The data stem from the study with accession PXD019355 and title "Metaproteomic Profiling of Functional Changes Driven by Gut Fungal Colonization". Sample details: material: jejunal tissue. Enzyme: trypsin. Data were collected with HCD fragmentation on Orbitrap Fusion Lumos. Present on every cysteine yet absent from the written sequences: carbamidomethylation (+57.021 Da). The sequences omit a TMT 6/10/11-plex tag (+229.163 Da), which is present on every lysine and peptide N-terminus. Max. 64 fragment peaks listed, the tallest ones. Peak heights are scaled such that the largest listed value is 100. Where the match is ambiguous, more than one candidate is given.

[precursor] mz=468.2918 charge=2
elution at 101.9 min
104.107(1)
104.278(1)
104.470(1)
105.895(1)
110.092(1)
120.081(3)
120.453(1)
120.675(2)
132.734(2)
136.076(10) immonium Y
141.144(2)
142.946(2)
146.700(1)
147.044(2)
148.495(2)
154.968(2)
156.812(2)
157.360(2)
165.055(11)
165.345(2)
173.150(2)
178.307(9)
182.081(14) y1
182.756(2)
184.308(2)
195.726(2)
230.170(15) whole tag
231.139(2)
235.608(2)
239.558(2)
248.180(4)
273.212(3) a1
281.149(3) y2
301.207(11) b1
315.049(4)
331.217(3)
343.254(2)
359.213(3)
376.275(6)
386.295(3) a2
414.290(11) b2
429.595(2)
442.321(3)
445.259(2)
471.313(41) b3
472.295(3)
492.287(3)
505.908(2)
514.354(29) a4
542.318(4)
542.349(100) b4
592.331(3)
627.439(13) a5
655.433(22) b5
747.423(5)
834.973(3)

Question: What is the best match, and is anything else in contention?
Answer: ALGAIVY
Estimated confidence: 0.98
Could also be: nothing close

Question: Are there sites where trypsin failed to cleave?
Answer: None were missed.

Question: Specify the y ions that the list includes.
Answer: y1 and y2.

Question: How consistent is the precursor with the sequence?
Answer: By calculation the m/z is 468.2918, which means an error of 0.0 ppm.

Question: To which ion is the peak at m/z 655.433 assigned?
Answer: m/z 655.433 represents b5, namely the first 5 residues (ALGAI), charge 1+.